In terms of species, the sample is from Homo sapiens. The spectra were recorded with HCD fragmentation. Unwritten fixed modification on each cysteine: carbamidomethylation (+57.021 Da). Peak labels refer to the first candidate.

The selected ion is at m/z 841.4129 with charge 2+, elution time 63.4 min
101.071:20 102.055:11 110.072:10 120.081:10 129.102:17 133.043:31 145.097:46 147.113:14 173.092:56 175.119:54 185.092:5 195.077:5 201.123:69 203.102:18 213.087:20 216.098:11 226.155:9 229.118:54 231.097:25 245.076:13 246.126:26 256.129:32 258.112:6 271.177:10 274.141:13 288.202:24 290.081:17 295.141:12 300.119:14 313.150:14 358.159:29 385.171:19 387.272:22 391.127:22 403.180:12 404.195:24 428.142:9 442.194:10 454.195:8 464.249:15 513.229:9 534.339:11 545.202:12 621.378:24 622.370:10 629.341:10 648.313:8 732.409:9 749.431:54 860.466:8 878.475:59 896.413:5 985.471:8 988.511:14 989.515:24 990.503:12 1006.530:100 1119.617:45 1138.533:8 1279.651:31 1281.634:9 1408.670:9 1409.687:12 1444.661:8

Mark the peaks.
101.07	immonium Q
102.06	immonium E
120.08	immonium F
133.04	immonium C(cam)
145.10	a2+
173.09	b2+
175.12	y1+
203.10	int. TE-CO
213.09	int. TE-H2O
216.10	int. QS
231.10	int. TE
256.13	b3-H2O+
271.18	y2-NH3+
274.14	b3+
288.20	y2+
290.08	int. EC
385.17	b4-H2O+
387.27	y3+
391.13	int. TEC
403.18	b4+
534.34	y4+
545.20	b5-H2O+
621.38	y5+
732.41	y6-NH3+
749.43	y6+
860.47	y7-H2O+
878.48	y7+
988.51	y8-H2O+
989.52	y8-NH3+
1006.53	y8+
1119.62	y9+
1279.65	y10+

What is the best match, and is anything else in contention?
1) TATECIQEQSFVIR: 0.99

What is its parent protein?
Integrin beta-2 (ITGB2, P05107), residues 416 to 429.